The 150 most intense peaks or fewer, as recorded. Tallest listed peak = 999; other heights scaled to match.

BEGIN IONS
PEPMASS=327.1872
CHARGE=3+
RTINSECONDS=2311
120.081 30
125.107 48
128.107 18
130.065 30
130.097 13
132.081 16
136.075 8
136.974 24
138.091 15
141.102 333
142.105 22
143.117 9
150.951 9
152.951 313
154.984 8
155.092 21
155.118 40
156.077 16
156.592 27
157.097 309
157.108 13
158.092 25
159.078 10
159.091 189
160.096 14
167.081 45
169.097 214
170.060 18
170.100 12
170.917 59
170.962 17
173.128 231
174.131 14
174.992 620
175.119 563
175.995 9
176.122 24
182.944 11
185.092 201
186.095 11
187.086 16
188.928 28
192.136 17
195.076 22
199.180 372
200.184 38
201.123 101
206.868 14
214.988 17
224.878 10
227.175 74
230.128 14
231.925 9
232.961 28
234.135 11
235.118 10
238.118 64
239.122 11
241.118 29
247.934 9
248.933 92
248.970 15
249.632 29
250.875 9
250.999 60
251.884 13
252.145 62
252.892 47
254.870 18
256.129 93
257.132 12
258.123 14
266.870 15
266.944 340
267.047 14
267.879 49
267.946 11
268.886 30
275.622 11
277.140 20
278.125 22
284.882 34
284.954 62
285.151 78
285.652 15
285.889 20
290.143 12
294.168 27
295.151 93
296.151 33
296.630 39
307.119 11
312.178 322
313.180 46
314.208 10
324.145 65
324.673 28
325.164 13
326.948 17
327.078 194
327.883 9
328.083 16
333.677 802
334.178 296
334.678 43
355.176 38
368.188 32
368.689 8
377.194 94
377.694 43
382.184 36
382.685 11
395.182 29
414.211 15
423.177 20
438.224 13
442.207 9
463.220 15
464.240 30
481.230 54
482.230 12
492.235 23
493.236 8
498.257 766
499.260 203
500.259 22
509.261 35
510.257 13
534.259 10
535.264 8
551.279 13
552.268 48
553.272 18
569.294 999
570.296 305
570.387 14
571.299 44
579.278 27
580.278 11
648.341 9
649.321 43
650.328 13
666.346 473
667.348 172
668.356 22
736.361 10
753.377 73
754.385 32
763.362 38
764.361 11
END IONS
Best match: ILSPAWHR
Conf.: firm, 99%
Chemical formula: C46H70N14O10
Monoisotopic mass: 978.5399 Da
Mass error: -0.2 ppm
Explained intensity: 73%
Neutral mass: 978.540 Da
Order taken from the database: none
Peak labels: 175.119 y1; 312.178 y2; 156.592 y2^2; 498.257 y3; 249.632 y3^2; 569.294 y4; 285.151 y4^2; 666.346 y5; 333.677 y5^2; 753.377 y6; 377.194 y6^2; 227.175 b2; 314.208 b3; 157.108 y1-18; 158.092 y1-17; 294.168 y2-18; 295.151 y2-17; 481.230 y3-17; 241.118 y3-17^2; 552.268 y4-17; 649.321 y5-17; 325.164 y5-17^2; 368.188 y6-18^2; 199.180 a2; 141.102 internal PA-28; 157.097 internal SP-28; 167.081 internal SP-18; 169.097 internal PA; 173.128 internal LS-28; 185.092 internal SP; 201.123 internal LS; 230.128 internal AW-28; 238.118 internal SPA-18; 256.129 internal SPA; 258.123 internal AW; 296.151 internal WH-28; 324.145 internal WH; 355.176 internal PAW; 395.182 internal AWH; 442.207 internal SPAW; 492.235 internal PAWH; 159.091 imm. W; 142.105 internal PA-28+i; 160.096 imm. W+i; 170.100 internal PA+i; 174.131 internal LS-28+i; 176.122 y1+i; 186.095 internal SP+i; 200.184 a2+i; 239.122 internal SPA-18+i; 257.132 internal SPA+i; 285.652 y4^2+i; 313.180 y2+i; 334.178 y5^2+i; 334.678 y5^2+2i; 368.689 y6-18^2+i; 377.694 y6^2+i; 482.230 y3-17+i; 493.236 internal PAWH+i; 499.260 y3+i; 500.259 y3+2i; 553.272 y4-17+i; 570.296 y4+i; 571.299 y4+2i; 650.328 y5-17+i; 667.348 y5+i; 668.356 y5+2i; 754.385 y6+i

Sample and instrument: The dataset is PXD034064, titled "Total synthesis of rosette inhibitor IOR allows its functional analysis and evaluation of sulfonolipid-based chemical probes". Photoaffinity probe (7.5 µM) labelling with UV crosslinking, then click chemistry to biotin-TAMRA. Streptavidin enrichment with on-bead trypsin/Lys-C digestion, or in-gel digestion. Nano-LC on a 50 cm C18 column, DDA on Q Exactive Plus/HF. The enzyme used for digestion was trypsin.